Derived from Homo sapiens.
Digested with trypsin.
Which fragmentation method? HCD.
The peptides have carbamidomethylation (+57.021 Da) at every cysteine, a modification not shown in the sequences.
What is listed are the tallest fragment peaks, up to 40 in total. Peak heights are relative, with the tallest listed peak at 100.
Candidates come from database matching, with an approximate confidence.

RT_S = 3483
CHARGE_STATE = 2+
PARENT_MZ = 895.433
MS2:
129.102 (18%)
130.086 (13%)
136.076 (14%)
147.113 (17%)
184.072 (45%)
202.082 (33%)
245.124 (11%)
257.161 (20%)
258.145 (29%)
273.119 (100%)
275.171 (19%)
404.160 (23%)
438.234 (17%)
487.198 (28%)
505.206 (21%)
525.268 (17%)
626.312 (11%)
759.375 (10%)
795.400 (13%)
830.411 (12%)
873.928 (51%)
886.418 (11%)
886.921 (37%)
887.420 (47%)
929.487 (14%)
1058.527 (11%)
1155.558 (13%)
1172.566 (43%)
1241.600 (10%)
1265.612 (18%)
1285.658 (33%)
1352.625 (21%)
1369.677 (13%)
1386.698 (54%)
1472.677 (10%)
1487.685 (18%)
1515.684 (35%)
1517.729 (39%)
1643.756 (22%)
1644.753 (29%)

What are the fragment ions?
mz,ion
129.102,y1-H2O
130.086,y1-NH3
136.076,imm. Y
147.113,y1
184.072,b2-H2O
202.082,b2
245.124,a3
257.161,y2-H2O
258.145,y2-NH3
273.119,b3
275.171,y2
404.160,b4
438.234,y3
487.198,b5-H2O
505.206,b5
525.268,y4
626.312,y5
759.375,y12++
830.411,y14++
886.418,precursor-H2O++
886.921,precursor-NH3++
887.420,precursor-NH3++ isotope
929.487,y7
1058.527,y8
1155.558,y9-NH3
1172.566,y9
1265.612,b11
1285.658,y10
1352.625,b12
1369.677,y11-NH3
1386.698,y11
1487.685,a13
1515.684,b13
1517.729,y12
1643.756,b14
1644.753,b14 isotope

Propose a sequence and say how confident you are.
- (carb)-SAAMTLNERFTSYQK | confident